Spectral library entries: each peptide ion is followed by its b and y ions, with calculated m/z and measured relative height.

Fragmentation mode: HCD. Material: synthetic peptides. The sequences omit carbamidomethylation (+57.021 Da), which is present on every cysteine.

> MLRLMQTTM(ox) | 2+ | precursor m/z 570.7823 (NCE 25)
166.053, 100 <y1>
975.511, 60 <b8>
773.416, 36 <b6>
267.101, 33 <y2>
874.464, 31 <b7>
645.357, 17 <b5>
368.149, 12 <y3>
896.433, 7 <y7>
401.233, 5 <b3>
496.207, 5 <y4>
245.132, 5 <b2>
514.317, 4 <b4>
627.248, 2 <y5>
740.332, 2 <y6>

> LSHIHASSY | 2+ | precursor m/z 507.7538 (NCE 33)
182.081, 100 <y1>
269.113, 75 <y2>
338.182, 55 <b3>
588.325, 31 <b5>
564.241, 30 <y5>
373.701, 29 <b7++>
330.185, 28 <b6++>
294.666, 28 <b5++>
407.696, 26 <y7++>
659.362, 23 <b6>
451.212, 21 <y8++>
451.266, 19 <b4>
901.416, 17 <y8>
814.384, 16 <y7>
417.217, 15 <b8++>
201.123, 14 <b2>
677.325, 14 <y6>
746.394, 12 <b7>
356.145, 6 <y3>
833.426, 6 <b8>
427.182, 2 <y4>

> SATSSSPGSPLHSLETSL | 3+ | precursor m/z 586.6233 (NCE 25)
132.102, 100 <y1>
159.076, 80 <b2>
219.134, 57 <y2>
260.124, 47 <b3>
719.844, 20 <b15++>
800.397, 20 <y16++>
813.884, 14 <b17++>
770.368, 14 <b16++>
619.325, 9 <y12++>
347.156, 8 <b4>
1140.589, 7 <y11>

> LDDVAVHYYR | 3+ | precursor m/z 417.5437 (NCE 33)
638.305, 100 <y4>
808.410, 65 <y6>
319.656, 64 <y4++>
501.246, 54 <y3>
737.373, 47 <y5>
404.709, 20 <y6++>
369.190, 16 <y5++>
175.119, 16 <y1>
338.182, 16 <y2>
454.243, 12 <y7++>
569.270, 9 <y9++>
229.118, 8 <b2>
907.478, 7 <y7>
511.756, 6 <y8++>
344.145, 3 <b3>
1022.505, 1 <y8>

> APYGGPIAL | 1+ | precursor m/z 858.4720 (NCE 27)
727.377, 100 <b8>
656.340, 77 <b7>
413.276, 38 <y4>
446.203, 23 <b5>
787.435, 21 <y8>
470.297, 15 <y5>
527.319, 14 <y6>
690.382, 10 <y7>
543.256, 8 <b6>
389.182, 7 <b4>
169.097, 5 <b2>
332.160, 4 <b3>
203.139, 1 <y2>
316.223, 1 <y3>

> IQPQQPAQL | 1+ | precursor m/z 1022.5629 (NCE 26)
781.420, 100 <y7>
428.250, 27 <y4>
595.320, 22 <b5>
556.309, 14 <y5>
891.468, 11 <b8>
763.410, 4 <b7>
692.373, 3 <b6>
242.150, 3 <b2>

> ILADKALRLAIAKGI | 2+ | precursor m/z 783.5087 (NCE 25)
689.451, 100 <b13++>
717.961, 30 <b14++>
317.218, 17 <y3>
1178.762, 17 <b11>
388.255, 17 <y4>
577.393, 15 <y11++>
1249.799, 13 <b12>
726.967, 11 <y14++>
625.403, 10 <b12++>
1025.683, 9 <y10>
670.425, 8 <y13++>
1065.678, 7 <b10>
634.906, 7 <y12++>
227.175, 6 <b2>
589.885, 5 <b11++>